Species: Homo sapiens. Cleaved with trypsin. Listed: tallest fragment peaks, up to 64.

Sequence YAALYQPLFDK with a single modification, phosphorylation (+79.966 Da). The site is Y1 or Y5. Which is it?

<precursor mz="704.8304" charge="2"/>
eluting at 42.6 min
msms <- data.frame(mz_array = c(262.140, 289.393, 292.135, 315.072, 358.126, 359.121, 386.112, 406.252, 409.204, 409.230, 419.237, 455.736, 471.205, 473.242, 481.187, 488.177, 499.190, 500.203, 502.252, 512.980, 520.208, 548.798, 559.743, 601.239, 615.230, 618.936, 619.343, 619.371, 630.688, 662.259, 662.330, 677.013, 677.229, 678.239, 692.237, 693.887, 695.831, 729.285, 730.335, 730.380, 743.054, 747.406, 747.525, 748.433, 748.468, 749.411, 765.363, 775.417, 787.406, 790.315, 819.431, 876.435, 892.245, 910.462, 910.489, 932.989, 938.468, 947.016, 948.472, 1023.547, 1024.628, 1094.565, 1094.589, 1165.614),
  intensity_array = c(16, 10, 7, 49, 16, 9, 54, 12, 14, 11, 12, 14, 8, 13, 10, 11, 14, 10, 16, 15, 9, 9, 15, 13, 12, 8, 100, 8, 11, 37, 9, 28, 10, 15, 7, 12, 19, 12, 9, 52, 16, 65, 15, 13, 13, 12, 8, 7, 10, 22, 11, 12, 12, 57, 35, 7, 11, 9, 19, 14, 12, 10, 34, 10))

b2 at 315.072, b3 at 386.112 and y7 at 910.462: consistent with Y1, not with Y5. The modified site is Y1, giving Y[Phospho]AALYQPLFDK.

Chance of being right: 0.99
Marked peaks:
262.140 y2
315.072 b2
386.112 b3
409.204 y3
455.736 y7^2
481.187 b4-H2O
499.190 b4
619.343 y5
662.259 b5
695.831 precursor-H2O^2
730.380 y6-NH3
747.406 y6
790.315 b6
910.462 y7
1023.547 y8
1094.589 y9
1165.614 y10